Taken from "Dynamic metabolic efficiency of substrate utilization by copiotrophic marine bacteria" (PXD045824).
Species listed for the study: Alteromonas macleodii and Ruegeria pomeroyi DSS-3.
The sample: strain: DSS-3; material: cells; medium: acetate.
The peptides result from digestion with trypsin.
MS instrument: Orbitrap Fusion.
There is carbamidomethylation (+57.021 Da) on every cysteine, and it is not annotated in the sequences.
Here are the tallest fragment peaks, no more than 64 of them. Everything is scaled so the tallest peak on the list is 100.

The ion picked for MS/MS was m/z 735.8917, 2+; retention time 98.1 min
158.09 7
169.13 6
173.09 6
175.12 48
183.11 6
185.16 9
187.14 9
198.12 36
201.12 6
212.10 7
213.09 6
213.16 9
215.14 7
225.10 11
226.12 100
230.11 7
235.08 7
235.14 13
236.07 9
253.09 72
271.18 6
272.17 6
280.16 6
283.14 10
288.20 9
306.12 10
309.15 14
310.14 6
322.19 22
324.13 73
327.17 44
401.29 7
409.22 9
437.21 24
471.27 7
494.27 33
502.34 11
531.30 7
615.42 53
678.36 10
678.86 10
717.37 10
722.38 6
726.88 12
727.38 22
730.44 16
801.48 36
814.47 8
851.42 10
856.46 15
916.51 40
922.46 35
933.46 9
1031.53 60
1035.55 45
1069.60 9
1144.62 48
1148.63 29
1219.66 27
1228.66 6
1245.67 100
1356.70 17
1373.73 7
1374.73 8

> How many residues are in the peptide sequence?
Residue count: 13.

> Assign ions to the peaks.
ion	m/z
y1	175.12
y2	288.20
y3	401.29
y4	502.34
y5	615.42
y6	730.44
y7	801.48
y8	916.51
y9	1031.53
y10	1144.62
y11	1245.67
y12	1373.73
b2	226.12
b3	327.17
y1-NH3	158.09
y2-NH3	271.18
y12-NH3	1356.70
y12-H2O++	678.36
b3-H2O	309.15
b3-NH3	310.14
a2	198.12
precursor-H2O++	726.88
precursor-NH3++	727.38
int. TL-CO	187.14
int. QT-H2O	212.10
int. TL	215.14
int. QT	230.11
y12-H2O++ isotope	678.86
y12 isotope	1374.73

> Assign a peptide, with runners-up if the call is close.
1) PQTLDDADLTILR - 99%
Probable co-eluting peptide: DHAIIAEIDGYVR, charge 2, m/z 736.38; its peaks: b2 253.09, b3 324.13, b4 437.21, y4 494.27, y7 851.42, y8 922.46, y9 1035.55, y10 1148.63, y11 1219.66